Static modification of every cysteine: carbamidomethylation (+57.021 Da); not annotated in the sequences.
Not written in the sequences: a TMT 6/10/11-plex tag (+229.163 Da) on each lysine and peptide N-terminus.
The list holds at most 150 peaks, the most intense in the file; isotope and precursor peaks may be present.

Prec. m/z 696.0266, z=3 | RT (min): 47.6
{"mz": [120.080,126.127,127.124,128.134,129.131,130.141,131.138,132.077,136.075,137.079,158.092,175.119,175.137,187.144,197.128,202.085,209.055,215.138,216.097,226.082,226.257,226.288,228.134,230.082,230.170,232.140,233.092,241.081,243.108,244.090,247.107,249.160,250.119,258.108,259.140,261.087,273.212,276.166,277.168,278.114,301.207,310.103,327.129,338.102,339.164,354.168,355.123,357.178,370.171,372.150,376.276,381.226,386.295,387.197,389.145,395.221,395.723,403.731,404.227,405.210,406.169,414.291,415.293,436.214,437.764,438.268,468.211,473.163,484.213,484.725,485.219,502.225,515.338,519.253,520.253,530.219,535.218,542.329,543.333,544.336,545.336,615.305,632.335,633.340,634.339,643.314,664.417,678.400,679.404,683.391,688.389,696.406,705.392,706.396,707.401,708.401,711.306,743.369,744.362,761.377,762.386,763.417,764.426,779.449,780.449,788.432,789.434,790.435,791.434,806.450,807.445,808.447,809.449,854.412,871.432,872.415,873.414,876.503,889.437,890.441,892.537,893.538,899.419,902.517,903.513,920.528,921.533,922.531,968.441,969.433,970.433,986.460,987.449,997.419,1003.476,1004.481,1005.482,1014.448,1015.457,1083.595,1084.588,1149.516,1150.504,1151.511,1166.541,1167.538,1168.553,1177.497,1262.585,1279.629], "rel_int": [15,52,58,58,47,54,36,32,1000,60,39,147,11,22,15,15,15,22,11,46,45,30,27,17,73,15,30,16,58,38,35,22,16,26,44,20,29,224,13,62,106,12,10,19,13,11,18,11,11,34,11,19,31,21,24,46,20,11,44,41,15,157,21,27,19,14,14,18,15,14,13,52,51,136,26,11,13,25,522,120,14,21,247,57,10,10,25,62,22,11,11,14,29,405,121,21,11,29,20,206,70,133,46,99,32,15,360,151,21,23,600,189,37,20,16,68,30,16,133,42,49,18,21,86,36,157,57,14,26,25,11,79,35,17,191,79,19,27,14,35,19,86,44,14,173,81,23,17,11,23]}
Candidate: ALEYTIYNQELNETR
Certainty: 99%
Mods: only the fixed ones
Molecular formula: C89[13C]4H145N22[15N]O31
Calculated monoisotopic mass: 2085.0581 Da
Error: -0.1 ppm
Share of listed intensity explained: 84%
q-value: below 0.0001
From protein: Structural maintenance of chromosomes protein 3 (SMC3, Q9UQE7)
Observed mass: 2085.058 Da
Residues whose order the peaks leave open: none
Peak assignments:
reporter ion	126.127
reporter ion	127.124
reporter ion	128.134
reporter ion	129.131
reporter ion	130.141
reporter ion	131.138
Imm-Y	136.075
Imm-Y isotope	137.079
y1-NH3	158.092
y1	175.119
TI-CO internal	187.144
TI-H2O internal	197.128
TI internal	215.138
LN internal	228.134
cleaved tag	230.170
NQ internal	243.108
YN-CO internal	250.119
QE internal	258.108
y2-NH3	259.140
a1	273.212
y2	276.166
y2 isotope	277.168
YN internal	278.114
b1	301.207
ELN-H2O internal	339.164
ELN internal	357.178
NQE internal	372.150
a2	386.295
y3-H2O	387.197
y3	405.210
YNQ internal	406.169
b2	414.291
b2 isotope	415.293
y7-H2O++	436.214
y4-NH3	502.225
a3	515.338
y4	519.253
y4 isotope	520.253
YNQE internal	535.218
b3	543.333
b3 isotope	544.336
b3 2nd isotope	545.336
y5-NH3	615.305
y5	632.335
y5 isotope	633.340
y5 2nd isotope	634.339
a4	678.400
a4 isotope	679.404
b4-H2O	688.389
b4	706.396
b4 isotope	707.401
b4 2nd isotope	708.401
y6-H2O	743.369
y6	761.377
y6 isotope	762.386
a5	779.449
a5 isotope	780.449
b5-H2O	789.434
b5-H2O isotope	790.435
b5-H2O 2nd isotope	791.434
b5	807.445
b5 isotope	808.447
b5 2nd isotope	809.449
y7-H2O	871.432
y7-NH3	872.415
y7-NH3 isotope	873.414
y7	889.437
y7 isotope	890.441
a6	892.537
a6 isotope	893.538
b6-H2O	902.517
b6-H2O isotope	903.513
b6	920.528
b6 isotope	921.533
b6 2nd isotope	922.531
y8-NH3	986.460
y8	1003.476
y8 isotope	1004.481
y8 2nd isotope	1005.482
b7	1083.595
y9-NH3	1149.516
y9	1166.541
y9 isotope	1167.538
y10	1279.629

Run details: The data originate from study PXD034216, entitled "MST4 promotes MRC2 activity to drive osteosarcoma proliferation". Biological source: Homo sapiens. Conditions of this sample: strain: SaOS-2; material: osteosarcoma cells; tmt mix: MST4 overexpression and empty vector control, three replicates each. For digestion, trypsin was used. Which instrument and fragmentation? Orbitrap Fusion and HCD.